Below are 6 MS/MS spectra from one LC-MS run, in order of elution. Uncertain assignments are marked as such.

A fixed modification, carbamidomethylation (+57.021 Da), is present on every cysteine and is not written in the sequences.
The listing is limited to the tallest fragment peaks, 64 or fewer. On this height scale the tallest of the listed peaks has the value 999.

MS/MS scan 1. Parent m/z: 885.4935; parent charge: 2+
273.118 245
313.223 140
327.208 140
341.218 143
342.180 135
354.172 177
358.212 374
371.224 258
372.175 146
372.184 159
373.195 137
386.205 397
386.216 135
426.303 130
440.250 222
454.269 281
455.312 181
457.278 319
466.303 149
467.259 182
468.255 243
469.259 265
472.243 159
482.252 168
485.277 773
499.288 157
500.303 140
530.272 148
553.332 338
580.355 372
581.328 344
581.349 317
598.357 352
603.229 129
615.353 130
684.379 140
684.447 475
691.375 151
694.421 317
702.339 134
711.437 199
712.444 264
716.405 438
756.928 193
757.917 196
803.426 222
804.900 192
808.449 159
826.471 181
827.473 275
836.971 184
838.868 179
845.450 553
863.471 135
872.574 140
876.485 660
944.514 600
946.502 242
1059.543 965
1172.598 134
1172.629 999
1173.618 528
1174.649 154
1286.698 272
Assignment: AGQNLLLDVETTRPNK as its M+1 isotope (highly likely, 90%)
Molecular formula: C75H129N23O26
Theoretical neutral mass: 1767.9479 Da
Explained intensity: 32%
Measured neutral mass: 1768.972 Da (M+1 peak)
Stretches of unproven order: A1-Q3, N4-L6, T12-R13, P14-K16
Ions assigned: 1172.63 y10 | 1059.54 y9 | 876.49 prec-NH3++ | 944.51 y8 | 845.45 y7 | 716.41 y6 | 358.21 y3 | 803.43 b15-NH3++ | 756.93 y13++ | 691.38 y12-NH3++ | 530.27 y9++ | 341.22 int NLL | 615.35 y5

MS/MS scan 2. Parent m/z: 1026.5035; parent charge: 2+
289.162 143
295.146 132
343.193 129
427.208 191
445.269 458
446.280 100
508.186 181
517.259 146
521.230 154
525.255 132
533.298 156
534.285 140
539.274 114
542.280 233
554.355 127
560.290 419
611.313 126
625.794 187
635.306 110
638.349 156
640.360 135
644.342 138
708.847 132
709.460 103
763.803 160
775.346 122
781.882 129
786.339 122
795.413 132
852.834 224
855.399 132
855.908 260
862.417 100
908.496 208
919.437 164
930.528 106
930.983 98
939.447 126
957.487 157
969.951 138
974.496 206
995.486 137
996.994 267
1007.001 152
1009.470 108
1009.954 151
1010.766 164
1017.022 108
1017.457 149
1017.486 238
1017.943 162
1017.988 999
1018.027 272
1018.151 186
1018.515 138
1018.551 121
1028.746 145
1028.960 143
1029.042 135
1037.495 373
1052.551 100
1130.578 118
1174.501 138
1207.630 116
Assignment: unknown
Measured neutral mass: 2050.992 Da

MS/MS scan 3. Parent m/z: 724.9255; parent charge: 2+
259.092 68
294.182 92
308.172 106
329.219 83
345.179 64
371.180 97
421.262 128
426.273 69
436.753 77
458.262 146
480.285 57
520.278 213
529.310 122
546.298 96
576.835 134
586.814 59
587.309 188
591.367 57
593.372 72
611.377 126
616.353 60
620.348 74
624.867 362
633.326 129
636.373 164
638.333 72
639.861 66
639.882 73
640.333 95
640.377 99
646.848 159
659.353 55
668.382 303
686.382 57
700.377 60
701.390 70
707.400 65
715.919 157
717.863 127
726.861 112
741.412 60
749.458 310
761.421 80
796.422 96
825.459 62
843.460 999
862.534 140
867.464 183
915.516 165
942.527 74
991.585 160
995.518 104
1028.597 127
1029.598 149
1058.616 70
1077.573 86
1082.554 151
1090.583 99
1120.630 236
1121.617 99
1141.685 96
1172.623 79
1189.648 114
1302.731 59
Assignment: no confident match
Measured neutral mass: 1447.836 Da

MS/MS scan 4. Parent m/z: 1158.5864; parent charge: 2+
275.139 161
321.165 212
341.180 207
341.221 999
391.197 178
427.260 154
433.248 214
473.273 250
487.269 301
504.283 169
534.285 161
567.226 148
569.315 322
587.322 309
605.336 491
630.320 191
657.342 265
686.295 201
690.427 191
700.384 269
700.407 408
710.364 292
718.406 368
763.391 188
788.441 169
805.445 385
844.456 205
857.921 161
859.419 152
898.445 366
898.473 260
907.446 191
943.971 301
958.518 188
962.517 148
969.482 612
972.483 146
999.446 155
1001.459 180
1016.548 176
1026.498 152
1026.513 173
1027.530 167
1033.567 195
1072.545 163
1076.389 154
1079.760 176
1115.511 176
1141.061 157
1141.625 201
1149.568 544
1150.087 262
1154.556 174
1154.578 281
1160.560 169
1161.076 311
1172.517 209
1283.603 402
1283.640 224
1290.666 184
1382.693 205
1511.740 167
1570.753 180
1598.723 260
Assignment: none found
Measured neutral mass: 2315.158 Da

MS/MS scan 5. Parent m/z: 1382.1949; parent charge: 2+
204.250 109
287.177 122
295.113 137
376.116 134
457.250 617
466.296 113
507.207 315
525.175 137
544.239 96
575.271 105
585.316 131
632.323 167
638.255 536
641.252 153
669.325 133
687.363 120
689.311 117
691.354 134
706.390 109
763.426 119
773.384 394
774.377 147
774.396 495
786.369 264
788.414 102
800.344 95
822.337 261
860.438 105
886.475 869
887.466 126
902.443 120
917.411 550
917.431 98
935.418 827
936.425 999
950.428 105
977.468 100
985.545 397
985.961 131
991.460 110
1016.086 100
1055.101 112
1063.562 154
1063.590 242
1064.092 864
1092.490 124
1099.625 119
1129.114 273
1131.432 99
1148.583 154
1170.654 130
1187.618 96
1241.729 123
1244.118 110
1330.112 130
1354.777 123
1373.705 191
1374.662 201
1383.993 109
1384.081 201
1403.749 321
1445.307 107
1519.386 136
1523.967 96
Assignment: no reliable match
Measured neutral mass: 2762.375 Da

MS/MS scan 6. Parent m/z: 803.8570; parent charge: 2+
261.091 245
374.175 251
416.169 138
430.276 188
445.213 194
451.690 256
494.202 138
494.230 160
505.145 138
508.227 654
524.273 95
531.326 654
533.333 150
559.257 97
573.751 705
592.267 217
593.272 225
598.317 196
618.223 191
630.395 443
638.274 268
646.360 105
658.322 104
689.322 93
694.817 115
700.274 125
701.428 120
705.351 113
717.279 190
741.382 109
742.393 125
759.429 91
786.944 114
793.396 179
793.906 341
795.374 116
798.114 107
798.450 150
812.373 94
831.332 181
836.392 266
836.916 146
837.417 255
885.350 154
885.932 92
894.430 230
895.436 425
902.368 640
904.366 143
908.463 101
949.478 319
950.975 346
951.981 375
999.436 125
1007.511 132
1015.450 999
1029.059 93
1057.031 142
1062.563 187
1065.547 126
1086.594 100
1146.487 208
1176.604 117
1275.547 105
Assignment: CN[Deamidated]NDIVNAIMELAE (about even, 50%); or CNN[Deamidated]DIVNAIMELAE (about even, 45%)
Measured neutral mass: 1605.699 Da
Ions assigned (first sequence): 1015.45 b9 | 902.37 b8 | 374.18 int IME | 592.27 y5 | 1146.49 b10 | 445.21 int AIME | 618.22 b5 | 717.28 b6 | 831.33 b7 | 885.35 b8-NH3 | 505.15 b4 | 700.27 b6-NH3 | 705.35 y6 | 1275.55 b11

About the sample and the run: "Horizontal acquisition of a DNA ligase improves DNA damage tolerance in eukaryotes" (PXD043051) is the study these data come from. The sample under study is from Adineta vaga. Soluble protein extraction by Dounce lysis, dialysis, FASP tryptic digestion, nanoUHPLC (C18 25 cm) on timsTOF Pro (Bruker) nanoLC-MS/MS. Sample details: material: whole animal soluble protein extract. Proteins were digested with trypsin. The spectra were recorded on timsTOF Pro.